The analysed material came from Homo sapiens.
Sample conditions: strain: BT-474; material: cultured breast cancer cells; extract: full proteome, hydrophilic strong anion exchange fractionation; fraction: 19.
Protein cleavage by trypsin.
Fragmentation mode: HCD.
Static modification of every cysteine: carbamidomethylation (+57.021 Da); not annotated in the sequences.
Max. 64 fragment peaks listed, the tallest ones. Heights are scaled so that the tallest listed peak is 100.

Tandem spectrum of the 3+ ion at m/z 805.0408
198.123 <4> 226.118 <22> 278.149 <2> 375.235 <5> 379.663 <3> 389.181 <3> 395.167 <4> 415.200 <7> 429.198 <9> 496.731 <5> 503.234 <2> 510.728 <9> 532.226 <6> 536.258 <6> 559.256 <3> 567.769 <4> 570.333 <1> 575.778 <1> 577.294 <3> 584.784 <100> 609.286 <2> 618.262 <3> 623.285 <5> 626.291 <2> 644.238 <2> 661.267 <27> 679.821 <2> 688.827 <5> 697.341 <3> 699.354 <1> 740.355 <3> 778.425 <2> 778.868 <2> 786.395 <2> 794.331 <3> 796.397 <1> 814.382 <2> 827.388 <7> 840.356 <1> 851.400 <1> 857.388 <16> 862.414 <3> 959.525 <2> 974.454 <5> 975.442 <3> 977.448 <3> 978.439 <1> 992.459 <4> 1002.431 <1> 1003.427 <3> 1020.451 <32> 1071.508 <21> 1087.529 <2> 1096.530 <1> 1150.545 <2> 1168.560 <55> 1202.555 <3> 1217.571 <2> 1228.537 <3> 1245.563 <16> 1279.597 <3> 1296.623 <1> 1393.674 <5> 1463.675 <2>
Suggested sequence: (+43.01)-DVHHEPVYPQPPFSYSDLSR (very strong)
PTMs: carbamylation on the N-terminus; Calculated monoisotopic mass: 2412.1135 Da; Protein match: DNA polymerase alpha subunit B (POLA2, Q14181); Organism: Homo sapiens; Precursor neutral mass: 2412.101 Da
Assignments:
y3+ 375.235
y5+ 577.294
y6+ 740.355
y7+ 827.388
y8+ 974.454
y9+ 1071.508
y9++ 536.258
y10+ 1168.560
y10++ 584.784
y11+ 1296.623
y12+ 1393.674
y12++ 697.341
y13++ 778.868
b3+ 395.167
b4+ 532.226
b5+ 661.267
b6++ 379.663
b7+ 857.388
b7++ 429.198
b8+ 1020.451
b8++ 510.728
b9++ 559.256
b10+ 1245.563
b10++ 623.285
y10-H2O+ 1150.545
y10-H2O++ 575.778
y11-NH3+ 1279.597
y12-NH3++ 688.827
b10-NH3+ 1228.537
a8+ 992.459
a10+ 1217.571
internal PQ-CO 198.123
internal PQ 226.118
internal YPQ 389.181
internal VHHE 503.234